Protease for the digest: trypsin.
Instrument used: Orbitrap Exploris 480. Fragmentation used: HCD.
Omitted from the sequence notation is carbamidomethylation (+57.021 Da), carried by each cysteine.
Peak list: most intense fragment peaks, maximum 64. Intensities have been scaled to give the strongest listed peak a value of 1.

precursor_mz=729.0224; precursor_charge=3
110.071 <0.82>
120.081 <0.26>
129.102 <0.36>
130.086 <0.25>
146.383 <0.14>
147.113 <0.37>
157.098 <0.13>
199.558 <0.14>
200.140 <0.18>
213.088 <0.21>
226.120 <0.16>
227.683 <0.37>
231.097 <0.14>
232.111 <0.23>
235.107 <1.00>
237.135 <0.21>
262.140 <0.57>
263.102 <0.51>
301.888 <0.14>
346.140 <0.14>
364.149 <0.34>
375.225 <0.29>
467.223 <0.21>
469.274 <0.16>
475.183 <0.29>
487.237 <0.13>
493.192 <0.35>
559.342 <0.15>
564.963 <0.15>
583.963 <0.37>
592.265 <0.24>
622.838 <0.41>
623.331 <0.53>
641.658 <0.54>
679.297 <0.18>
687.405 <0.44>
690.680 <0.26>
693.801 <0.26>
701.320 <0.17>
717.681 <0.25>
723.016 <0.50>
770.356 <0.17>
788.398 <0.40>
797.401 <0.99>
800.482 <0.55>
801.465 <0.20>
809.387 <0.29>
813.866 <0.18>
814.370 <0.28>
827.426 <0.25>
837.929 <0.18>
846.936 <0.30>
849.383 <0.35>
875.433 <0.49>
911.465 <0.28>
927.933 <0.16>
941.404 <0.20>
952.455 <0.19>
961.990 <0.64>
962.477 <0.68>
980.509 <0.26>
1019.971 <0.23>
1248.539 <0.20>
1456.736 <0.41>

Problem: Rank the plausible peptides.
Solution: N[Deamidated]FTEVHPDYGSHIQALLDK
How sure: 98%
Other contenders: none close

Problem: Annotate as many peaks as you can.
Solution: 110.071 (imm H) | 120.081 (imm F) | 129.102 (y1-H2O) | 130.086 (y1-NH3) | 147.113 (y1) | 213.088 (int. PD) | 231.097 (int. TE) | 235.107 (a2) | 237.135 (int. VH) | 262.140 (y2) | 263.102 (b2) | 346.140 (b3-H2O) | 364.149 (b3) | 375.225 (y3) | 467.223 (int. TEVH) | 469.274 (y8²⁺) | 475.183 (b4-H2O) | 493.192 (b4) | 559.342 (y5) | 592.265 (b5) | 622.838 (y11²⁺) | 641.658 (y17³⁺) | 687.405 (y6) | 690.680 (y18³⁺) | 723.016 (precursor-H2O³⁺) | 788.398 (y14-H2O²⁺) | 797.401 (y14²⁺) | 800.482 (y7) | 813.866 (b14²⁺) | 814.370 (b14²⁺ isotope) | 837.929 (y15-H2O²⁺) | 846.936 (y15²⁺) | 849.383 (b15²⁺) | 911.465 (y16²⁺) | 941.404 (b8) | 961.990 (y17²⁺) | 962.477 (b17²⁺) | 1019.971 (b18²⁺) | 1248.539 (b11) | 1456.736 (y13)